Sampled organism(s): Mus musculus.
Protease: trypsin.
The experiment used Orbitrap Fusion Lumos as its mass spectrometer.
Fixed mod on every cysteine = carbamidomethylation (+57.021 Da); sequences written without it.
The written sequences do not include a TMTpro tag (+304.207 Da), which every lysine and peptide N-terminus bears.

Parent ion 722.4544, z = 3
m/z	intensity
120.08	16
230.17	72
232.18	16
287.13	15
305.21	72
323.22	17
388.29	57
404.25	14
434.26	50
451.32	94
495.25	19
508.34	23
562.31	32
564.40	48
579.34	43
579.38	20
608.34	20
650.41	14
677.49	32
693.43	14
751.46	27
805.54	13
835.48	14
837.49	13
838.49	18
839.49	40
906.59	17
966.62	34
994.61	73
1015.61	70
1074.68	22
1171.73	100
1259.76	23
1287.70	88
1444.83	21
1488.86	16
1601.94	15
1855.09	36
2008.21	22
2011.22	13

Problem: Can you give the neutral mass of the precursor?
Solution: It comes to 2164.341 Da, via (m/z − 1.00728) × 3.

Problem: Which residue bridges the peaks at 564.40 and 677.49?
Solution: The residue matching the gap of 113.09 is leucine or isoleucine (L/I), residue mass 113.08.

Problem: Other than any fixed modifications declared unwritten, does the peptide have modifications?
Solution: No, there is none to report.

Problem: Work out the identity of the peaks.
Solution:
m/z 451.32: y1
m/z 564.40: y2
m/z 677.49: y3
m/z 805.54: y4
m/z 906.59: y5
m/z 1074.68: y7
m/z 1171.73: y8
m/z 434.26: b1
m/z 562.31: b2
m/z 994.61: b3
m/z 1259.76: b6
m/z 1488.86: b8
m/z 1601.94: b9
m/z 966.62: a3
m/z 495.25: int PPATQ
m/z 608.34: int PPATQL
m/z 305.21: cleaved tag

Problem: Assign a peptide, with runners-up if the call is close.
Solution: EQKPPATQLLK (high, 99%)

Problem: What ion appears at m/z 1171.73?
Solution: m/z 1171.73 is assigned as y8, that is, the last 8 residues (PPATQLLK), charge 1+.

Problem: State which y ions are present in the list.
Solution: y1, y2, y3, y4, y5, y7 and y8.